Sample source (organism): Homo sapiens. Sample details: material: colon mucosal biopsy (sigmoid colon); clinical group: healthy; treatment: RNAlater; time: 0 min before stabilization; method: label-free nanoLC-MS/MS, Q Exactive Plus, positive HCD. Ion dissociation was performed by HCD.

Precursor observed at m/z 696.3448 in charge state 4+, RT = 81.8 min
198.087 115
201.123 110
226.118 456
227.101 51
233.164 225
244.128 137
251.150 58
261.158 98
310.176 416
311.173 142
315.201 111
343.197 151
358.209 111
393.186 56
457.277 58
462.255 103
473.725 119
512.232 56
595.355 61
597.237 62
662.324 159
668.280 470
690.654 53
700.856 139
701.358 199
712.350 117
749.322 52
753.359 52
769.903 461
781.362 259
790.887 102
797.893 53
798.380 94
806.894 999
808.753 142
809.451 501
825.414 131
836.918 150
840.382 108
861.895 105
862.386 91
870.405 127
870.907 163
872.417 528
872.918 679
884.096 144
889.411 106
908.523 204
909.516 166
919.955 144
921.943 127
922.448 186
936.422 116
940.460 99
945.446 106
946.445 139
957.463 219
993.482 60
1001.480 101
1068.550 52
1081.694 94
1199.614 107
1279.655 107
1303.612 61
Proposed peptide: [Acetyl]-PAPNFKATAVMPDGQFKDISLSDYK 0.90
Modified residues: acetylation on the N-terminus
Monoisotopic mass: 2781.3684 Da
Precursor mass error: -6.6 ppm
Cleavages seen: 10 of 24
Residues the ladder does not order: P1-T8, P12-D13, G14-F16, D18-I19, S20-L21, S22-D23, Y24-K25
Matched peaks: {"226.12": "int. ATA-H2O", "244.13": "int. ATA", "310.18": "y_2", "343.20": "int. ATAV", "512.23": "y_4", "700.86": "y_12 2+", "701.36": "y_12 2+ 13C", "712.35": "y_6", "797.89": "y_14-H2O 2+", "798.38": "y_14-NH3 2+", "806.89": "y_14 2+", "872.42": "y_15 2+", "872.92": "y_15 2+ 13C", "921.94": "y_16 2+", "922.45": "y_8-H2O", "940.46": "y_8", "957.46": "y_17 2+", "1068.55": "y_9"}